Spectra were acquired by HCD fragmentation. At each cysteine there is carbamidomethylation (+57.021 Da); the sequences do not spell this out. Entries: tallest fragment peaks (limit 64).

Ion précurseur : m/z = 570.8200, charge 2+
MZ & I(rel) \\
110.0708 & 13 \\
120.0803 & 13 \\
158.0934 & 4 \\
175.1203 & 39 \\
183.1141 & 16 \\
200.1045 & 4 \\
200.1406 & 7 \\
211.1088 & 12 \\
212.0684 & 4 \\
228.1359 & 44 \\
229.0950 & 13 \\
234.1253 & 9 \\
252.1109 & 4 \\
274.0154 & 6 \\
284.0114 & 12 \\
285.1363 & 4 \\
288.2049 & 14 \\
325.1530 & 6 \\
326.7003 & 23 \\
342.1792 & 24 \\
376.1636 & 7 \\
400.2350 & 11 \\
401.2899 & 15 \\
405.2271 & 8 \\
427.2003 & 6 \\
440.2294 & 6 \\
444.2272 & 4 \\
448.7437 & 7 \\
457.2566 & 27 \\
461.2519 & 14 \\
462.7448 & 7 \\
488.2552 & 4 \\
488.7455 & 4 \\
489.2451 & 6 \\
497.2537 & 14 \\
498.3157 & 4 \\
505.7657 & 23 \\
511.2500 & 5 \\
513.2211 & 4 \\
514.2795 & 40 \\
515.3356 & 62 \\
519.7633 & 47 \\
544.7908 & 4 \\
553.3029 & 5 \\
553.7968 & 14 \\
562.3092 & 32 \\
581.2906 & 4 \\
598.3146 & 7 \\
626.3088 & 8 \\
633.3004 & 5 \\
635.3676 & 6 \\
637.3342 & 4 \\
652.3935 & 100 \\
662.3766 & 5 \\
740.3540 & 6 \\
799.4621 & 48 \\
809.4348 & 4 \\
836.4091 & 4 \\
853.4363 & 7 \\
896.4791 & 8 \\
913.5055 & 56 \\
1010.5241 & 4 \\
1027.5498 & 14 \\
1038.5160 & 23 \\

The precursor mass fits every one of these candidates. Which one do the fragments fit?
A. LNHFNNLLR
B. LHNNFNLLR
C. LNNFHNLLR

C fits best. Matched b and y ion counts: 12 for A, 9 for B and 18 for C.

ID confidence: 99%
Matched peaks: y1 +R at 175.12, y2 +L at 288.20, y3 +L at 401.29, y4 +N at 515.34, y5 +H at 652.39, y5++ at 326.70, y6 +F at 799.46, y6++ at 400.24, y7 +N at 913.51, y7++ at 457.26, y8 +N at 1027.55, y8++ at 514.28, b2 +LN at 228.14, b3 +N at 342.18, b4 +F at 489.25, b5 +H at 626.31, b6 +N at 740.35, b7 +L at 853.44, y1-NH3 at 158.09, y5-NH3 at 635.37, y7-NH3 at 896.48, y7-NH3++ at 448.74, y8-NH3 at 1010.52, y8-NH3++ at 505.77, b2-NH3 at 211.11, b3-NH3 at 325.15, b7-NH3 at 836.41, a2 at 200.14, a4 at 461.25, a5 at 598.31, precursor-NH3++ at 562.31, int(NN) at 229.10, int(HN) at 252.11, int(FH) at 285.14, int(NNF) at 376.16, int(NNFH) at 513.22, imm H at 110.07, imm F at 120.08